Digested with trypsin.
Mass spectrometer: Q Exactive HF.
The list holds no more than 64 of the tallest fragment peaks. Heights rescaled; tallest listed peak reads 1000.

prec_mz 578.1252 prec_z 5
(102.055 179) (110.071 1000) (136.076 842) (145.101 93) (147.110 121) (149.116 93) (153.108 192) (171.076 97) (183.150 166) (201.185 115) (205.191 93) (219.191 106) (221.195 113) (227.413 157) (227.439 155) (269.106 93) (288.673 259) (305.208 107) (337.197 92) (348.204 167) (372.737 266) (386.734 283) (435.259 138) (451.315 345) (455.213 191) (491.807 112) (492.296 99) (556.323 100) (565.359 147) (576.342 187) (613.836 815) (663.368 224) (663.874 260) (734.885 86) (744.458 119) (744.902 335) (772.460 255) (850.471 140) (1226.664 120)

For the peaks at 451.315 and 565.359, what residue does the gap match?
The residue mass of asparagine (N) is 114.043, which matches the gap of 114.044.

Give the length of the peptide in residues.
Length: 19 residues.

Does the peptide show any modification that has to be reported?
Yes. To be listed: an iTRAQ 8-plex tag on the N-terminus and an iTRAQ 8-plex tag on K19.

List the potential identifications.
[+304.2054]-RDPVPLEDVYPIHMILENK[+304.2054] [very strong]

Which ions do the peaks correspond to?
102.055 = E immonium, 110.071 = H immonium, 136.076 = Y immonium, 269.106 = int. HM, 288.673 = b2^2+, 337.197 = b3^2+, 348.204 = int. PIH, 386.734 = b4^2+, 435.259 = b5^2+, 451.315 = y1, 455.213 = int. PLED, 556.323 = b7^2+, 565.359 = y2, 576.342 = b2, 613.836 = b8^2+, 663.368 = b9^2+, 663.874 = b9^2+ isotope, 744.902 = b10^2+, 772.460 = b4, 1226.664 = b8

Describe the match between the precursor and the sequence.
Since the calculated m/z is 578.1260, the error works out to -1.3 ppm.

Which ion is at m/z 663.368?
That peak, m/z 663.368, is b9^2+: the first 9 residues (RDPVPLEDV), charge 2+.

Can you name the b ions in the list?
b2, b3, b4, b5, b7, b8, b9 and b10.